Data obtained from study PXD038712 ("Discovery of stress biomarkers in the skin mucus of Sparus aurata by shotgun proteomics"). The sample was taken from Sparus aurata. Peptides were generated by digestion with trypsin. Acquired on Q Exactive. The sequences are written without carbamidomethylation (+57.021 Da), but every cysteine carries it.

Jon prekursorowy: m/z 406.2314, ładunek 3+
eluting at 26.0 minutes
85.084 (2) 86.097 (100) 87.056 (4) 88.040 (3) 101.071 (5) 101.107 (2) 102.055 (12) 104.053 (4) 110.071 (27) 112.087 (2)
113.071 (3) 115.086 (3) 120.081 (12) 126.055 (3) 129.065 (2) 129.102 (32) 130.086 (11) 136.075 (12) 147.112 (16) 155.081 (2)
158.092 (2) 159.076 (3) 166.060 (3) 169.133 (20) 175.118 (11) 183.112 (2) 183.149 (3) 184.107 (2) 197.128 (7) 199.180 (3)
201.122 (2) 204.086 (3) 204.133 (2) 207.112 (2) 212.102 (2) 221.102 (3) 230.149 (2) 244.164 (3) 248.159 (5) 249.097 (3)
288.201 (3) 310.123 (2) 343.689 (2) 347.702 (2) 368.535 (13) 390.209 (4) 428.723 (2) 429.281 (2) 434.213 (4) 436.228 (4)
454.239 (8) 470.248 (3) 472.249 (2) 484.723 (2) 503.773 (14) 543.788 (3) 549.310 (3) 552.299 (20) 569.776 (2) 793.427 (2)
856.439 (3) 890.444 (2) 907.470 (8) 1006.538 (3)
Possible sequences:
1. IPVNNRFQTK 0.99
Theoretical neutral mass: 1215.6724 Da; Bonds covered: 7 of 9; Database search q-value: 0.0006; Protein match: Dihydrolipoyl dehydrogenase (DLD, A0A671UEK6); Protein's organism: Sparus aurata; Residues whose order the peaks leave open: N5-R6, F7-Q8
Labelled peaks:
imm. L/I 86.097
imm. N 87.056
imm. Q 101.071
imm. K 101.107
imm. R-NH3 112.087
imm. F 120.081
y1-H2O 129.102
y1-NH3 130.086
y1 147.112
internal PV-CO 169.133
a2 183.149
internal PV 197.128
y2-H2O 230.149
y2 248.159
b6++ 347.702
y9+++ 368.535
y7++ 454.239
y8++ 503.773
y9-NH3++ 543.788
y9++ 552.299
y6 793.427
y7-NH3 890.444
y7 907.470
y8 1006.538